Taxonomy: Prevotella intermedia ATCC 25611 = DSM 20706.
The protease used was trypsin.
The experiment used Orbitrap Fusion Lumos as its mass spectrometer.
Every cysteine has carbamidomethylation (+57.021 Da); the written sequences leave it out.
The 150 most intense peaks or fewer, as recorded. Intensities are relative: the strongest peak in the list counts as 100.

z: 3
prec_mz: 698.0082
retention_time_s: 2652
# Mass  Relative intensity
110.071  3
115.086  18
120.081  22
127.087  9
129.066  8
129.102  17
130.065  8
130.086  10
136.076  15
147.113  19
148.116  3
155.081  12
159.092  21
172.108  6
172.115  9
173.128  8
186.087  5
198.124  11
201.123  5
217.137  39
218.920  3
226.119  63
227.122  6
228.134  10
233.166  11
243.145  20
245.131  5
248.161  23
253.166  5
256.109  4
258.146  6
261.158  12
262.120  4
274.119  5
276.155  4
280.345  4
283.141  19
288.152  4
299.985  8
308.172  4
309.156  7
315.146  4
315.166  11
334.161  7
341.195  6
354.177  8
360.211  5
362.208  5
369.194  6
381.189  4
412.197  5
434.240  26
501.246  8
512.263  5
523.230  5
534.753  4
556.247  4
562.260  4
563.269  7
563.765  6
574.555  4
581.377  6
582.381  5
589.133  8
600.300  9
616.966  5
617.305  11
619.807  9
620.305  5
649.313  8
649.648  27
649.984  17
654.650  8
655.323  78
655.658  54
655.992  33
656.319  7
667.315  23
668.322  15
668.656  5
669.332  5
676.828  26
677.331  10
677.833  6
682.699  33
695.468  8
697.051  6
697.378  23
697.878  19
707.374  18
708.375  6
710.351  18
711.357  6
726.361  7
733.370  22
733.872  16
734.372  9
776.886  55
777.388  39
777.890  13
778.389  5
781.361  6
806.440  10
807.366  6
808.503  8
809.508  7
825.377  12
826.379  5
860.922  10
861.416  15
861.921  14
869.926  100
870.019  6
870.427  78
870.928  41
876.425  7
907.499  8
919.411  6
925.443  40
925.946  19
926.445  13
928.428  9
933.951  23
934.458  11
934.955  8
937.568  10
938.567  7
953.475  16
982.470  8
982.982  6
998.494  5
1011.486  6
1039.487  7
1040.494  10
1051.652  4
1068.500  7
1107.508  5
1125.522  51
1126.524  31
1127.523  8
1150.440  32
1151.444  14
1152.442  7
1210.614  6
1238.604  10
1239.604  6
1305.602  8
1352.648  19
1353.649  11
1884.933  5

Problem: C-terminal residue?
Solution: Lysine, symbol K.

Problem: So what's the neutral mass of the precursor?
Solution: Taking the proton mass 1.00728 off the m/z and then multiplying by 3 gives 2091.003 Da.

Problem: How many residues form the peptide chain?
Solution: Length: 18 residues.

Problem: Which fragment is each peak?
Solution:
* 147.113 = y1 +K
* 248.161 = y2 +T
* 434.240 = y3 +W
* 710.351 = y5 +FE
* 825.377 = y6 +D
* 953.475 = y7 +K
* 1068.500 = y8 +D
* 534.753 = y8++
* 1125.522 = y9 +G
* 563.269 = y9++
* 1238.604 = y10 +I
* 619.807 = y10++
* 1352.648 = y11 +N
* 676.828 = y11++
* 733.370 = y12++ +I
* 776.886 = y13++ +S
* 869.926 = y14++ +W
* 933.951 = y15++ +Q
* 655.323 = y16+++ +P
* 129.066 = b2 +AG
* 226.119 = b3 +P
* 354.177 = b4 +Q
* 129.102 = y1-H2O
* 130.086 = y1-NH3
* 807.366 = y6-H2O
* 1107.508 = y9-H2O
* 860.922 = y14-H2O++
* 861.416 = y14-NH3++
* 925.443 = y15-NH3++
* 523.230 = b5-NH3
* 198.124 = a3
* 127.087 = GP-CO internal
* 155.081 = GP internal
* 173.128 = SI-CO internal
* 201.123 = SI internal
* 228.134 = IN internal
* 256.109 = WS-H2O internal
* 274.119 = WS internal
* 283.141 = GPQ internal
* 315.146 = QW internal
* 315.166 = SIN internal
* 412.197 = PQW internal
* 501.246 = WSIN internal
* 726.361 = PQWSIN internal
* 120.081 = imm. F
* 159.092 = imm. W
* 148.116 = y1 iso1
* 227.122 = b3 iso1
* 620.305 = y10++ iso1
* 655.658 = y16+++ iso1
* 655.992 = y16+++ iso2
* 677.331 = y11++ iso1
* 677.833 = y11++ iso2
* 711.357 = y5 iso1
* 733.872 = y12++ iso1
* 734.372 = y12++ iso2
* 777.388 = y13++ iso1
* 777.890 = y13++ iso2
* 778.389 = y13++ iso3
* 826.379 = y6 iso1
* 861.921 = y14-NH3++ iso1
* 870.427 = y14++ iso1
* 870.928 = y14++ iso2
* 925.946 = y15-NH3++ iso1
* 926.445 = y15-NH3++ iso2
* 934.458 = y15++ iso1
* 934.955 = y15++ iso2
* 1126.524 = y9 iso1
* 1127.523 = y9 iso2
* 1239.604 = y10 iso1
* 1353.649 = y11 iso1

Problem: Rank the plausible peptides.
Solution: AGPQWSINIGDKDFEWTK (very high, 99%)